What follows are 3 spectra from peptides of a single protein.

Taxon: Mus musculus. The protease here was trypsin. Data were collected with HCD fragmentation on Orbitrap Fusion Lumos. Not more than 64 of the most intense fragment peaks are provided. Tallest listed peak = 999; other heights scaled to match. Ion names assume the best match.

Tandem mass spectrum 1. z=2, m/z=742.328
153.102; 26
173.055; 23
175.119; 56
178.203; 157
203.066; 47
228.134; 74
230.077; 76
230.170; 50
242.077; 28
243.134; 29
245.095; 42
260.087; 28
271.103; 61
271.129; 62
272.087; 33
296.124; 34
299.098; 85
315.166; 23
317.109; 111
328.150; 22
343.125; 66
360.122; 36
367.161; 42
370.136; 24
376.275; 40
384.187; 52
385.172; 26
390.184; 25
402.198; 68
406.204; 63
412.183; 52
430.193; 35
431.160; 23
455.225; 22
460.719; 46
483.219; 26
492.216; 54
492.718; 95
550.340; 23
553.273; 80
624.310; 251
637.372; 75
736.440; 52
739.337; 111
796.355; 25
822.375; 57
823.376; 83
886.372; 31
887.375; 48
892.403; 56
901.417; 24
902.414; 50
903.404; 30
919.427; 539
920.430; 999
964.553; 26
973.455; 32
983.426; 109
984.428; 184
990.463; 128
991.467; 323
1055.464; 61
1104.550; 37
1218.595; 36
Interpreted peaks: y1 at 175.12, y4 at 406.20, y5 at 553.27, y6 at 624.31, y7 at 739.34, y8 at 886.37, y9 at 983.43, y9^2 at 492.22, b2 at 203.07, b3 at 260.09, b4 at 317.11, b5 at 430.19, y8-CH4SO at 822.38, y9-CH4SO at 919.43, y10-CH4SO at 990.46, b3-H2O at 242.08, b4-H2O at 299.10, b5-H2O at 412.18, b6-H2O at 483.22, a5 at 402.20, int. GGL at 228.13, int. DGG at 230.08, int. PM[Oxidation]D at 360.12, int. APM[Oxidation]D at 431.16
Possible identities:
1. SDGGLAPM[Oxidation]DAFSGSR	almost certain, 99%

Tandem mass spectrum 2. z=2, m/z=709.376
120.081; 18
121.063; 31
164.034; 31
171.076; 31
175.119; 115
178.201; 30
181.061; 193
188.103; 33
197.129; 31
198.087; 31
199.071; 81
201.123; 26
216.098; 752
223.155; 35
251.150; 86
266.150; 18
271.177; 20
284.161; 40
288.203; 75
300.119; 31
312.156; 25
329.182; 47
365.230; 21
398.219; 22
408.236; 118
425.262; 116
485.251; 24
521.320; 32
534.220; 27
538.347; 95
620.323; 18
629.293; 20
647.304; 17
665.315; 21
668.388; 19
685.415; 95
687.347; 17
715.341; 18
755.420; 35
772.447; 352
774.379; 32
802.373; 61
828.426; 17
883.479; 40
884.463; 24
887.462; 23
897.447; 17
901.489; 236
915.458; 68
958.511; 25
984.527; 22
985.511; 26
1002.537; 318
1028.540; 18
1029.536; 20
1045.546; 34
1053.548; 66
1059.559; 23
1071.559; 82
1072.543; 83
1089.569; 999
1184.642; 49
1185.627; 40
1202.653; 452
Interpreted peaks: y1 at 175.12, y2 at 288.20, y3 at 425.26, y4 at 538.35, y5 at 685.42, y6 at 772.45, y7 at 901.49, y8 at 1002.54, y9 at 1089.57, y10 at 1202.65, b2 at 216.10, b3 at 329.18, y2-NH3 at 271.18, y3-NH3 at 408.24, y4-NH3 at 521.32, y5-NH3 at 668.39, y6-NH3 at 755.42, y7-H2O at 883.48, y7-NH3 at 884.46, y8-H2O at 984.53, y8-NH3 at 985.51, y9-H2O at 1071.56, y9-NH3 at 1072.54, y10-H2O at 1184.64, y10-NH3 at 1185.63, b2-H2O at 198.09, b2-NH3 at 199.07, b3-NH3 at 312.16, a2 at 188.10, int. IS at 201.12, int. LH-CO at 223.16, int. LH at 251.15, int. FLH at 398.22, int. SFLH at 485.25, imm. F at 120.08
Possible identities:
1. SQISTESFLHLR	almost certain, 99%

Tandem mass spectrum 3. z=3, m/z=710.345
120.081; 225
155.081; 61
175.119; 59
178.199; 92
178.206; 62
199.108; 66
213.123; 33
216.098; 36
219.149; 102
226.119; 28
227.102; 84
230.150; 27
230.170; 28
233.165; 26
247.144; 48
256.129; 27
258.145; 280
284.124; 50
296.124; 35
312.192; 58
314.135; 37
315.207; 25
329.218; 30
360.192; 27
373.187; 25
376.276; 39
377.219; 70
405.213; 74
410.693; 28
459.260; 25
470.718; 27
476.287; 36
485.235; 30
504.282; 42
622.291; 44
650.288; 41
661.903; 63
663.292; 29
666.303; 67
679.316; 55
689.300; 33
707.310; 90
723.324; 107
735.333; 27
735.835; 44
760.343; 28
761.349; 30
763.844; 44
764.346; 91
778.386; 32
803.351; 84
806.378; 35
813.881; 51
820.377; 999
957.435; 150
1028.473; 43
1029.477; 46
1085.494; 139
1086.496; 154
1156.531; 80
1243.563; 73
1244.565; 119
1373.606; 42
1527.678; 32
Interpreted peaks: y1 at 175.12, y5 at 666.30, y6 at 723.32, y7 at 820.38, y7^2 at 410.69, y8 at 957.44, y9 at 1028.47, y10 at 1085.49, y11 at 1156.53, y12 at 1243.56, y12^2 at 622.29, y14^2 at 735.33, y15^2 at 763.84, b3 at 258.15, b4 at 405.21, b5 at 504.28, y7-NH3 at 803.35, a3 at 230.15, a4 at 377.22, a5 at 476.29, int. GP at 155.08, int. PE-CO at 199.11, int. SAG at 216.10, int. FV-CO at 219.15, int. GPA at 226.12, int. PE at 227.10, int. FV at 247.14, int. GPE at 284.12, int. PES-H2O at 296.12, int. PES at 314.14, imm. F at 120.08, y14^2 iso1 at 735.84, y9 iso1 at 1029.48, y10 iso1 at 1086.50
Possible identities:
1. SGLFVVGPESAGAHPGPAC[Carbamidomethyl]YR	almost certain, 99%

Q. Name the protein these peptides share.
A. 5-oxoprolinase (Oplah, Q8K010).

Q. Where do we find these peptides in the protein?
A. SDGGLAPMDAFSGSR (270-284), SGLFVVGPESAGAHPGPACYR (364-384), SQISTESFLHLR (570-581).

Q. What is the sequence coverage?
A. That is 48 of 1288 residues, so 4%.